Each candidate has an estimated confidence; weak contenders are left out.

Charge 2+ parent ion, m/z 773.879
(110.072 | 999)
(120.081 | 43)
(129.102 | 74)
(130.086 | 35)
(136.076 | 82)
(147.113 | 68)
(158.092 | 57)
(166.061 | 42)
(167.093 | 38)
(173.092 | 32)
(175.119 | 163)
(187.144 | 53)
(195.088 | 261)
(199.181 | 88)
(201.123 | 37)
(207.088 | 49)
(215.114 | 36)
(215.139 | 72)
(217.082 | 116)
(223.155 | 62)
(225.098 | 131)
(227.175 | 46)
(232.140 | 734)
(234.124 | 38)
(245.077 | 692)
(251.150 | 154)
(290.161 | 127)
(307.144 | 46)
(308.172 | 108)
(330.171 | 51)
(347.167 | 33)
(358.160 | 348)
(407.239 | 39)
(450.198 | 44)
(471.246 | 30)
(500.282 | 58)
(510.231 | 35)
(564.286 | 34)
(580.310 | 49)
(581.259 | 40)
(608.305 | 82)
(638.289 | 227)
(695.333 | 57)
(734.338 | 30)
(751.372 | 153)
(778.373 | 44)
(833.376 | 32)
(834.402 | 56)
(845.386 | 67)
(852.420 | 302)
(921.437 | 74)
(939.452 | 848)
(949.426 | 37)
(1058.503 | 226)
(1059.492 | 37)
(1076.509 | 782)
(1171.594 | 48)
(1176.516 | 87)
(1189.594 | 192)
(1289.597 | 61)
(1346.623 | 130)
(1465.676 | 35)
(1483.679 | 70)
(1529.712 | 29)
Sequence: DEILHSTLGAYDGR, probability 0.99
Monoisotopic mass: 1545.7423 Da
Intensity explained: 80%
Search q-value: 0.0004
Protein match: Acyl-coenzyme A oxidase (LOC118275420, A0A9R0DXT5)
Position in protein: 622-635
Taxon: Spodoptera frugiperda
Residues the ladder does not order: D1-E2, G9-A10
Fragment annotation: 110.072 (Imm-H), 136.076 (Imm-Y), 158.092 (y1-17), 175.119 (y1), 187.144 (int(TL-28)), 199.181 (int(IL-28)), 207.088 (int(HS-18)), 215.114 (y2-17), 215.139 (int(TL)), 217.082 (a2), 223.155 (int(LH-28)), 225.098 (int(HS)), 227.175 (int(IL)), 232.140 (y2), 245.077 (b2), 251.150 (int(LH)), 347.167 (y3), 358.160 (b3), 471.246 (b4), 510.231 (y4), 580.310 (a5), 608.305 (b5), 638.289 (y6), 695.333 (b6), 751.372 (y7), 778.373 (b7-18), 834.402 (y8-18), 852.420 (y8), 921.437 (y9-18), 939.452 (y9), 1058.503 (y10-18), 1059.492 (y10-17), 1076.509 (y10), 1171.594 (y11-18), 1189.594 (y11)

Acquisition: Species in the dataset: Spodoptera frugiperda and Trichoplusia ni. Recorded for this sample: strain: Sf21; material: cells; extract: tryptic peptides, high pH reversed-phase prefractionated; method: MaxQuant Andromeda peak list, HCD FTMS. Cleaved with trypsin. Peaks come from MaxQuant's processed lists, in which most multiply charged fragments are given as 1+.